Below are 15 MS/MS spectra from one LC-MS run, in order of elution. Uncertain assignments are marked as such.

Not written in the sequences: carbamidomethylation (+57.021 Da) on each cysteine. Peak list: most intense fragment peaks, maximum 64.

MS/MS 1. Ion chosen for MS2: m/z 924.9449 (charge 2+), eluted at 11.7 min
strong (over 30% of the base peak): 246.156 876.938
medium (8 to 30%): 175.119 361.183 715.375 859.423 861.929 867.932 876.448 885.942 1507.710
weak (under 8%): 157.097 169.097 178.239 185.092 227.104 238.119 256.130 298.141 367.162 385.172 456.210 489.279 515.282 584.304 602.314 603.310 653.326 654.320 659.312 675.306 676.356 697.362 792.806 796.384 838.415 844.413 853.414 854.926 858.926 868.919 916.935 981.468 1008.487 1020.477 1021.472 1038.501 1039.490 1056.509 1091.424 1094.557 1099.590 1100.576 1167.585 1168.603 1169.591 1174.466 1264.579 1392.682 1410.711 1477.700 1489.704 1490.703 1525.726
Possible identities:
1) SPAEAKS(ph)PAEAKSPAEAK [80%]
2) SPAEAKSPAEAKS(ph)PAEAK [10%]
Observed mass: 1847.875 Da
Fragment matches (first sequence):
157.097 a2
185.092 b2
238.119 b3-H2O
256.130 b3
367.162 b4-H2O
385.172 b4
456.210 b5
515.282 y5
584.304 b6
602.314 y6
653.326 b7-H3PO4

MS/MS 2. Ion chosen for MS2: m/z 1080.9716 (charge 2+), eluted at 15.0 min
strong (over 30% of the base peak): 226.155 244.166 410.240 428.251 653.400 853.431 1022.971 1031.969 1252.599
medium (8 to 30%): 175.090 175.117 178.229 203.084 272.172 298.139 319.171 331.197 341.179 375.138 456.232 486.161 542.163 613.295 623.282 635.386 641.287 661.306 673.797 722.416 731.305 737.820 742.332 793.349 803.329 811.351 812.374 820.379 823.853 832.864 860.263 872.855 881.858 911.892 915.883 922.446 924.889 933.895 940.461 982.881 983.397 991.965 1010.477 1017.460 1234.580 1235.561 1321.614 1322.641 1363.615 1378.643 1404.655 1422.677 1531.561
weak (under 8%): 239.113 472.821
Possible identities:
1) DSLSTHTS(ph)PSQSPNSVHGSR [90%]
Modifications: phosphorylation on S8 | Explained intensity: 31% | Bonds covered: 8 of 19 | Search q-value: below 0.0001 | Observed mass: 2159.929 Da
Fragment matches:
175.117 y1
298.139 b3-H2O
319.171 y3
456.232 y4
613.295 a6
623.282 b6-H2O
641.287 b6
661.306 y13-H3PO4(2+)
742.332 b7
811.351 b8-H3PO4
853.431 y8
922.446 y9-H2O
940.461 y9
1031.969 precursor-H3PO4(2+)
1234.580 y12-H2O
1235.561 y12-NH3
1252.599 y12
1321.614 y13-H3PO4
1422.677 y14-H3PO4

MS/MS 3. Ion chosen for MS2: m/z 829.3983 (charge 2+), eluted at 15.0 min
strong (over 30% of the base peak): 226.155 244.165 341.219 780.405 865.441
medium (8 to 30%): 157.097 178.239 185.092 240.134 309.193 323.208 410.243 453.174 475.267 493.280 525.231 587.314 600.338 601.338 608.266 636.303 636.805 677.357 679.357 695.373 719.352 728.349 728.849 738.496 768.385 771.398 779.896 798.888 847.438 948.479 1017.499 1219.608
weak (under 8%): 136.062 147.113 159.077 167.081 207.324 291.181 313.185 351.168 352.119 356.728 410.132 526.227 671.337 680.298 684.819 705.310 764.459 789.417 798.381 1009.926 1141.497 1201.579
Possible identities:
1) TTPSPKT(ph)PPGSGEPPK [99%]
Modifications: phosphorylation on T7 | Explained intensity: 62% | Bonds covered: 8 of 15 | Observed mass: 1656.782 Da
Fragment matches:
147.113 y1
185.092 b2-H2O
226.155 y2-H2O
244.165 y2
313.185 SPK internal
323.208 y3-H2O
341.219 y3
410.243 PSPK internal
525.231 PPGSGE internal
587.314 y12-H3PO4(2+)
636.303 y12(2+)
636.805 y12(2+) M+1
671.337 y7
679.357 y14-H3PO4(2+)
695.373 b7-H3PO4
728.349 y14(2+)
728.849 y14(2+) M+1
768.385 y8
780.405 precursor-H3PO4(2+)
847.438 y9-H2O
865.441 y9
948.479 y10-H3PO4

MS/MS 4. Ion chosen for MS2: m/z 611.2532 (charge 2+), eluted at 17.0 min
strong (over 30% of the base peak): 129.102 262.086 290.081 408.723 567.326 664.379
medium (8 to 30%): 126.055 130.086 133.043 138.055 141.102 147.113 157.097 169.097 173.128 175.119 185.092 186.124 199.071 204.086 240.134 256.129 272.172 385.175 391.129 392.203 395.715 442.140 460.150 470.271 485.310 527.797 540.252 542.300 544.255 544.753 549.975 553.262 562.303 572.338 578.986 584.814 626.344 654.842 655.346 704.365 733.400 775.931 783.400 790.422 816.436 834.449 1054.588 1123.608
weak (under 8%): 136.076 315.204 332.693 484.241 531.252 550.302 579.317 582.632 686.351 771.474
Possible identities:
1) CETS(ph)PPPTPR [99%]
Modifications: phosphorylation on S4 | Explained intensity: 34% | Bonds covered: 7 of 9 | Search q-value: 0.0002 | Observed mass: 1220.492 Da
Fragment matches:
133.043 a1
175.119 y1
262.086 a2
272.172 y2
290.081 b2
332.693 y6(2+)
391.129 b3
460.150 b4-H3PO4
470.271 y4
550.302 y5-NH3
567.326 y5
664.379 y6
733.400 y7-H3PO4
834.449 y8-H3PO4

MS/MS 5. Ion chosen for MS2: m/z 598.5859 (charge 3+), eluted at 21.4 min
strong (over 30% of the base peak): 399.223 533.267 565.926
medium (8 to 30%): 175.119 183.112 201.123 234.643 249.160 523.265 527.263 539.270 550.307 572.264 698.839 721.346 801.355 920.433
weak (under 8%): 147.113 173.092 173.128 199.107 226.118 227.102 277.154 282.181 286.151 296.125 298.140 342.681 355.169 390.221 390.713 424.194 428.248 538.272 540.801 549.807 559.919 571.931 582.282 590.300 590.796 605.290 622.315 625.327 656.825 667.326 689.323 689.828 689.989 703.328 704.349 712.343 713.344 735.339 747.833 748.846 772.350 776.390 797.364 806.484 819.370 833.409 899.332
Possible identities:
1) RES(ph)S(ph)VYDISEHRR [90%]
Modifications: phosphorylation on S3 and phosphorylation on S4 | Explained intensity: 25% | Bonds covered: 6 of 12 | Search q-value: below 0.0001 | Observed mass: 1792.736 Da
Fragment matches:
175.119 y1
234.643 y3(2+)
286.151 b2
342.681 y5(2+)
355.169 b3-H3PO4
390.221 y6-H2O(2+)
390.713 y6-NH3(2+)
399.223 y6(2+)
538.272 y8(2+)
565.926 precursor-H3PO4(3+)
622.315 y10-H3PO4(2+)
667.326 y5-NH3
899.332 b7-H3PO4

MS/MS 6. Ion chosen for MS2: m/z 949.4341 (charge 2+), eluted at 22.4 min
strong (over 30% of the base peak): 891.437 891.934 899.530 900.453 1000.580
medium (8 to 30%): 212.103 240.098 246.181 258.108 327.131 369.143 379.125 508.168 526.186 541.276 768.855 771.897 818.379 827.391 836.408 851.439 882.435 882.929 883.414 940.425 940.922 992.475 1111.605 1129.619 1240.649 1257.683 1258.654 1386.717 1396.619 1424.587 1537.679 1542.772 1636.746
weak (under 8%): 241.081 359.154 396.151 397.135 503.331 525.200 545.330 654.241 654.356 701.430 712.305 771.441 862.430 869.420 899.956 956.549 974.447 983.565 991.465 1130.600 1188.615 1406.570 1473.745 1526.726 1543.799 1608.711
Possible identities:
1) QES(ph)SEQETPTRGELVK [95%]
Modifications: phosphorylation on S3 | Explained intensity: 37% | Bonds covered: 10 of 15 | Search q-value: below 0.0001 | Observed mass: 1896.854 Da
Fragment matches:
240.098 b2-H2O
241.081 b2-NH3
246.181 y2
258.108 b2
327.131 b3-H3PO4
359.154 QET internal
541.276 PTRGE internal
545.330 y5
654.356 PTRGEL internal
701.430 y6
771.897 y14-H3PO4(2+)
827.391 b15-H3PO4(2+)
836.408 y15-H3PO4(2+)
899.530 y8
940.425 precursor-H2O(2+)
940.922 precursor-NH3(2+)
1000.580 y9
1111.605 y10-H2O
1129.619 y10
1240.649 y11-NH3
1257.683 y11
1386.717 y12
1473.745 y13
1542.772 y14-H3PO4

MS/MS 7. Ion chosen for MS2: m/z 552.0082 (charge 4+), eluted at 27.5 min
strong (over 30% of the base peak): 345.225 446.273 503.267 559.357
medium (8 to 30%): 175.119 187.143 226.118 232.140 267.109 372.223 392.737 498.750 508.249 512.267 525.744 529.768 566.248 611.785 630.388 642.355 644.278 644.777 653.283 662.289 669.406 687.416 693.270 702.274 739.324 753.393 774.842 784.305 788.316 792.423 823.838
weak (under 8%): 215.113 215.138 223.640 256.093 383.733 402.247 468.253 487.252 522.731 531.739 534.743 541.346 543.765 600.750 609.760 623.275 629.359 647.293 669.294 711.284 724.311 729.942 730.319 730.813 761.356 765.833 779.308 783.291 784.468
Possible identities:
1) DAS(ph)PGRGSHSQSSSPGALTLGR [65%]
2) DASPGRGS(ph)HSQSSSPGALTLGR [10%]
3) DASPGRGSHS(ph)QSSSPGALTLGR [10%]
4) none of these [15%]
Observed mass: 2204.004 Da
Fragment matches (first sequence):
175.119 y1
187.143 LT-CO internal
215.113 y2-NH3
215.138 LT internal
223.640 y4(2+)
226.118 PGA internal
232.140 y2
256.093 b3-H3PO4
345.225 y3
383.733 y8-H2O(2+)
392.737 y8(2+)
446.273 y4
531.739 b11-H3PO4(2+)
541.346 y5-H2O
559.357 y5
630.388 y6
662.289 b14-H3PO4(2+)
669.406 y7-H2O
687.416 y7
702.274 b14-H2O(2+)
711.284 b14(2+)
739.324 b16-H3PO4(2+)
774.842 b17-H3PO4(2+)
779.308 b16-H2O(2+)
784.468 y8
788.316 b16(2+)
823.838 b17(2+)

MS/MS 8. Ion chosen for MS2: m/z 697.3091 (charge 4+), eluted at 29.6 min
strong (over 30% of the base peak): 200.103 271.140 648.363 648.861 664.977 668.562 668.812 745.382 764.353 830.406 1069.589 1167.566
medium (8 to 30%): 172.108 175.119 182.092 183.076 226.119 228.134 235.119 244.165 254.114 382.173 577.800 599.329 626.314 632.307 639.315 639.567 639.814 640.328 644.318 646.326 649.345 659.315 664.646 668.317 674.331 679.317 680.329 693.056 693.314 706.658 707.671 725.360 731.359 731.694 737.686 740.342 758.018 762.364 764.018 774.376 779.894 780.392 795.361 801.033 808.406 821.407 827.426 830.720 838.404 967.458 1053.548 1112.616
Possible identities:
1) QAAQATGS(ph)PHTS(ph)PTHGGGRPMPMPVR [70%]
2) QAAQAT(ph)GSPHTS(ph)PTHGGGRPMPMPVR [15%]
3) none of these [15%]
Observed mass: 2785.207 Da
Fragment matches (first sequence):
172.108 a2
175.119 y1
182.092 b2-H2O
183.076 b2-NH3
200.103 b2
254.114 b3-NH3
271.140 b3
382.173 b4-NH3
577.800 y11(2+)
599.329 y5
646.326 y12(2+)
664.646 y18(3+)
664.977 y18(3+) M+1
693.056 precursor-NH3(4+)
745.382 y14(2+)
779.894 y15-H3PO4(2+)
780.392 y15-H3PO4(2+) M+1
827.426 y7

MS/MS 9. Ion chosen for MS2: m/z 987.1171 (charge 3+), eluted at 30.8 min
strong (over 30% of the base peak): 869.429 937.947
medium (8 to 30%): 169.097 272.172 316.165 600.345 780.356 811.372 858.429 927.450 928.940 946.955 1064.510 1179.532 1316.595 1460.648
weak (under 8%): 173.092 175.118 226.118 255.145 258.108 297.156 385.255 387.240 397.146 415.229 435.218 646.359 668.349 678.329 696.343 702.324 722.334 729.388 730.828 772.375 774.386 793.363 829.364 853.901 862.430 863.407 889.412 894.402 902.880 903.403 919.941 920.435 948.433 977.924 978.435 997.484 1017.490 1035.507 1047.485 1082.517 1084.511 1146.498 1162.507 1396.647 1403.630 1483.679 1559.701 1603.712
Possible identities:
1) AKDQPDGTSLS(ph)PAQSPSQSQPPAACTPR [50%]
2) AKDQPDGTSLSPAQS(ph)PSQSQPPAACTPR [15%]
3) AKDQPDGTS(ph)LSPAQSPSQSQPPAACTPR [10%]
4) AKDQPDGTSLSPAQSPS(ph)QSQPPAACTPR [10%]
5) none of these [15%]
Observed mass: 2958.329 Da
Fragment matches (first sequence):
175.118 y1
255.145 y2-NH3
272.172 y2
297.156 b3-H2O
435.218 y8(2+)
772.375 y7
869.429 y8
889.412 b18-H3PO4(2+)
997.484 y9
1082.517 b11-H3PO4
1084.511 y10
1396.647 y13
1483.679 y14

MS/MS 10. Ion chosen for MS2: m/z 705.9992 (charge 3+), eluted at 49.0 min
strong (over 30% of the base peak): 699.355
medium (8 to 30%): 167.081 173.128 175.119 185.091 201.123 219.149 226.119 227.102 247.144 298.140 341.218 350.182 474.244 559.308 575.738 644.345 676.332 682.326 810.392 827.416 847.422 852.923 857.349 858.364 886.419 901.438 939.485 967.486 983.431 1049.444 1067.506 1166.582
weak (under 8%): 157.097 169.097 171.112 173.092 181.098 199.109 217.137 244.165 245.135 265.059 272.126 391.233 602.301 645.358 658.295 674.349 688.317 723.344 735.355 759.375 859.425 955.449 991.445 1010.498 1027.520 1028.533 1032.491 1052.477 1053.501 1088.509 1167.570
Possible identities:
1) DSLPSDS(ph)PPITVQPQANNR [65%]
2) DS(ph)LPSDSPPITVQPQANNR [15%]
3) DSLPS(ph)DSPPITVQPQANNR [5%]
Observed mass: 2114.976 Da
Fragment matches (first sequence):
175.119 y1
298.140 b3-H2O
350.182 y6(2+)
474.244 y4
602.301 y5
682.326 y6-NH3
699.355 y6
810.392 y7-NH3
827.416 y7
1010.498 y9-NH3
1027.520 y9

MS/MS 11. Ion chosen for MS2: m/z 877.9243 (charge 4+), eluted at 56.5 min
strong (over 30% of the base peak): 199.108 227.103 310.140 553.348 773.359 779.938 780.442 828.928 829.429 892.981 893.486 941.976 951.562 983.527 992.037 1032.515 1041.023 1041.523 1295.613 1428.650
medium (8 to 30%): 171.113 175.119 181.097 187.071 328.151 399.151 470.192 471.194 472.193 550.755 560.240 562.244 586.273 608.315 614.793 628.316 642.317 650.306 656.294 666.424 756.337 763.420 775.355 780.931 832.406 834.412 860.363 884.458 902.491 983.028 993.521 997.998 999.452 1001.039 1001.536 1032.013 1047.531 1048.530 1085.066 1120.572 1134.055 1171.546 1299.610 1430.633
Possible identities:
1) KEQAGQMPETAAGEPTPEPPRTSS(ph)PTSLPPLAR [65%]
2) KEQAGQMPETAAGEPTPEPPRTS(ph)SPTSLPPLAR [15%]
3) KEQAGQMPETAAGEPTPEPPRT(ph)SSPTSLPPLAR [10%]
Observed mass: 3507.668 Da
Fragment matches (first sequence):
171.113 PT-CO internal
175.119 y1
181.097 PT-H2O internal
187.071 GE internal
199.108 PT internal
227.103 PE internal
310.140 PET-H2O internal
328.151 PET internal
550.755 b10(2+)
553.348 y5
586.273 b11(2+)
628.316 y17(3+)
642.317 b6
650.306 b13(2+)
666.424 y6
756.337 b7-NH3
773.359 b7
779.938 y15-H3PO4(2+)
780.442 y15-H3PO4(2+) M+1
828.928 y15(2+)
829.429 y15(2+) M+1
884.458 y16-H2O(2+)
892.981 y17-H3PO4(2+)
893.486 y17-H3PO4(2+) M+1
941.976 y17(2+)
951.562 y9
992.037 y19-H3PO4(2+)
999.452 b9
1032.013 y19-H2O(2+)
1032.515 y19-NH3(2+)
1041.023 y19(2+)
1041.523 y19(2+) M+1
1085.066 y21-H3PO4(2+)
1120.572 y22-H3PO4(2+)
1134.055 y21(2+)
1171.546 b11
1299.610 b13
1428.650 b14

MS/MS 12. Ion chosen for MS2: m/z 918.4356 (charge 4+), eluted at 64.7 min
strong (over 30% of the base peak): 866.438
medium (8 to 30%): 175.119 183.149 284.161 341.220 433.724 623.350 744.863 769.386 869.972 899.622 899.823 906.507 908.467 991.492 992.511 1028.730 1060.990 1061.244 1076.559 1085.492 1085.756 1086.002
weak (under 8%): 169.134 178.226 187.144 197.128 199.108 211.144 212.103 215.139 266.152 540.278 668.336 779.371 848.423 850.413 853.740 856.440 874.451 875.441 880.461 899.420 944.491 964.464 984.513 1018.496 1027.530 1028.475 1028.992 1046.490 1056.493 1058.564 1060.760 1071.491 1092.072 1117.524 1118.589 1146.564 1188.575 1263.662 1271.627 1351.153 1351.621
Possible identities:
1) ITSVSTGNLCTEEQS(ph)PPPRPEAYPIPTQTYTR [70%]
2) ITSVSTGNLCT(ph)EEQSPPPRPEAYPIPTQTYTR [5%]
3) ITS(ph)VSTGNLCTEEQSPPPRPEAYPIPTQTYTR [5%]
4) ITSVS(ph)TGNLCTEEQSPPPRPEAYPIPTQTYTR [5%]
5) none of these [15%]
Observed mass: 3669.713 Da
Fragment matches (first sequence):
175.119 y1
187.144 a2
197.128 b2-H2O
215.139 b2
284.161 b3-H2O
433.724 y7(2+)
540.278 y4
668.336 y5
769.386 y6
848.423 y7-H2O
856.440 b9-NH3
866.438 y7
992.511 y17(2+)
1058.564 y9-H2O
1117.524 b11-NH3

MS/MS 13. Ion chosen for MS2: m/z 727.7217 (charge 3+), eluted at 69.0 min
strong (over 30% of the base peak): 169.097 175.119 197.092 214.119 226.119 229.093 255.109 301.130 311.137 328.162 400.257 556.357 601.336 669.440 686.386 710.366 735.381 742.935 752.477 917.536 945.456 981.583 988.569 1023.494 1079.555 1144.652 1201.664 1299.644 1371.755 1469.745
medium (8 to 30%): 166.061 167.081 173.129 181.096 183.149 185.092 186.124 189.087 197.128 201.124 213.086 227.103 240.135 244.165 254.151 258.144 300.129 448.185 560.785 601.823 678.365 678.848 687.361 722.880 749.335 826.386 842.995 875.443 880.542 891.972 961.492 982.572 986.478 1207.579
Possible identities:
1) VNNASLIGLGYTQT(ph)LRPGVK [99%]
Modifications: phosphorylation on T14 | Explained intensity: 53% | Bonds covered: 9 of 19 | Observed mass: 2180.143 Da
Fragment matches:
173.129 SL-CO internal
186.124 a2
197.092 b2-NH3
201.124 SL internal
214.119 b2
229.093 NN internal
254.151 PGV internal
300.129 NNA internal
311.137 b3-NH3
328.162 b3
400.257 y4
556.357 y5
601.336 y11-H3PO4(2+)
669.440 y6
686.386 y13-H3PO4(2+)
735.381 y13(2+)
742.935 y14-H3PO4(2+)
752.477 y7-H3PO4
842.995 y16-H3PO4(2+)
880.542 y8-H3PO4
891.972 y16(2+)
961.492 y8-NH3
981.583 y9-H3PO4
1079.555 y9
1144.652 y10-H3PO4
1201.664 y11-H3PO4
1299.644 y11
1371.755 y13-H3PO4
1469.745 y13

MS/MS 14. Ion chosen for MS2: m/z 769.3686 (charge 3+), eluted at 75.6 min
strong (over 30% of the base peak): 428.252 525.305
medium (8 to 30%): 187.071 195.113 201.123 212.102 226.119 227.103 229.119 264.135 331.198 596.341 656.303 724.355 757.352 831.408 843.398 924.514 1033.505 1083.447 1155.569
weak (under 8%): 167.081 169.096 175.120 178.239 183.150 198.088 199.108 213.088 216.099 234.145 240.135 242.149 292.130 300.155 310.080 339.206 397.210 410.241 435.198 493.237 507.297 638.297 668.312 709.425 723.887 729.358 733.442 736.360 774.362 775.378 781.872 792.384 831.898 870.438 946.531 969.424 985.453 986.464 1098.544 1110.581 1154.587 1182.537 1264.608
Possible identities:
1) AAS(ph)PPSYTLDLGESQLAPPPSK [90%]
2) AASPPS(ph)YTLDLGESQLAPPPSK [5%]
Modifications: phosphorylation on S3 | Explained intensity: 63% | Bonds covered: 10 of 21 | Observed mass: 2305.084 Da
Fragment matches (first sequence):
169.096 AP internal
187.071 GE internal
195.113 PP internal
198.088 SQ-H2O internal
201.123 LD-CO internal
212.102 b3-H3PO4
216.099 SQ internal
229.119 LD internal
234.145 y2
242.149 QL internal
300.155 LGE internal
310.080 b3
331.198 y3
410.241 y4-H2O
428.252 y4
493.237 b6-H3PO4
507.297 y5-H2O
525.305 y5
596.341 y6
656.303 b7-H3PO4
709.425 y7
757.352 b8-H3PO4
870.438 b9-H3PO4
924.514 y9
985.453 b10-H3PO4
1083.447 b10
1098.544 b11-H3PO4
1110.581 y11
1155.569 b12-H3PO4

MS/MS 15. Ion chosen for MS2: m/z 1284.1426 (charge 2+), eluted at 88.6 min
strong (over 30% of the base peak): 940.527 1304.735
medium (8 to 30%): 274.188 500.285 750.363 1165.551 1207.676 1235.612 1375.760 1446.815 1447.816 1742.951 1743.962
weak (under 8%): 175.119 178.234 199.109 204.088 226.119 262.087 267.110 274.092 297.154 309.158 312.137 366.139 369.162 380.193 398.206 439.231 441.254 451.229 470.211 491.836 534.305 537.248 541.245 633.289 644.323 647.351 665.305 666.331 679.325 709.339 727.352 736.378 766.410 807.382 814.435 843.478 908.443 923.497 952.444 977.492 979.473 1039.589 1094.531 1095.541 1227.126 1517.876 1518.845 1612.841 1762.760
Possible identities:
1) SVATGPMT(ph)PQAAAPPAVPPVFPEVR [45%]
2) S(ph)VATGPMTPQAAAPPAVPPVFPEVR [45%]
3) SVAT(ph)GPMTPQAAAPPAVPPVFPEVR [10%]
Observed mass: 2566.271 Da
Fragment matches (first sequence):
175.119 y1
226.119 PQ internal
274.188 y2
297.154 PQA internal
398.206 b5-H2O
439.231 PQAAA internal
500.285 y4
647.351 y5
727.352 b8-H3PO4
843.478 y7
923.497 y8-NH3
940.527 y8
952.444 b10-H3PO4
1039.589 y9
1094.531 b12-H3PO4
1095.541 b12-H3PO4 M+1
1165.551 b13-H3PO4
1207.676 y11
1304.735 y12
1375.760 y13
1446.815 y14
1447.816 y14 M+1
1517.876 y15
1742.951 y17
1743.962 y17 M+1

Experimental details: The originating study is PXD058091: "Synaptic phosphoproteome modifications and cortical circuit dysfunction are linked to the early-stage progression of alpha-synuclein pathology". Sample: Mus musculus. Recorded for this sample: strain: C57; material: sensorimotor cortex homogenate; treatment: monomeric alpha-synuclein (control); time: 3 months post-injection; extract: phosphopeptide enrichment (PolyMAC). Digested with trypsin. The fragmentation method was HCD, and the measurements were made on Orbitrap Fusion Lumos.